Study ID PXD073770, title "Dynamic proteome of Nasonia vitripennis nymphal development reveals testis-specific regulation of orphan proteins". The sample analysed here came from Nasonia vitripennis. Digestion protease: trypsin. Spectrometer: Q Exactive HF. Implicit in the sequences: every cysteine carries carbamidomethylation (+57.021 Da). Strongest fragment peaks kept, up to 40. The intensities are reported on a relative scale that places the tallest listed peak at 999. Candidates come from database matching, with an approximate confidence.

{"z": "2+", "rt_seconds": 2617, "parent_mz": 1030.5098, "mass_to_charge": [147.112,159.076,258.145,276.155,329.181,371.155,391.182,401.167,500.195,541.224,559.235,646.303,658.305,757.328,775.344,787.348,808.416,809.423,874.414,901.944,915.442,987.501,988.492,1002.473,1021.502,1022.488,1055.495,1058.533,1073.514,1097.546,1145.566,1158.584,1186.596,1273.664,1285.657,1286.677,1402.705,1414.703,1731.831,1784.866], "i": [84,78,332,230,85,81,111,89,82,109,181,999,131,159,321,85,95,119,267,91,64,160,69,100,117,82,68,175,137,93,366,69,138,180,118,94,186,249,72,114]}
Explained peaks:
| m/z | ion |
|---|---|
| 147.11 | y1 |
| 276.16 | y2 |
| 391.18 | y3 |
| 646.30 | y6 |
| 775.34 | y7 |
| 874.41 | y8 |
| 987.50 | y9 |
| 1058.53 | y10 |
| 1145.57 | y11 |
| 1273.66 | y12 |
| 1402.71 | y13 |
| 1731.83 | y16 |
| 901.94 | y17^2 |
| 159.08 | b2 |
| 258.15 | b3 |
| 329.18 | b4 |
| 559.24 | b6 |
| 658.31 | b7 |
| 787.35 | b8 |
| 915.44 | b9 |
| 1002.47 | b10 |
| 1073.51 | b11 |
| 1186.60 | b12 |
| 1285.66 | b13 |
| 1414.70 | b14 |
| 1784.87 | b18 |
| 757.33 | y7-H2O |
| 541.22 | b6-H2O |
| 1055.50 | b11-H2O |
| 1021.50 | parent-H2O^2 |
| 371.16 | int(PSAD) |
| 401.17 | int(VADD) |
| 500.20 | int(PSADE) |
Top candidate: SAVADDVEKSAIVEPSADEK
Certainty: 99%
Calculated monoisotopic mass: 2058.9957 Da
Precursor error: +4.5 ppm
Share of listed intensity explained: 90%
Backbone bonds with an ion: 15 of 19
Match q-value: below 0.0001
Organism: Nasonia vitripennis
Neutral mass: 2059.005 Da
Stretches of unproven order: S1-A2, P15-A17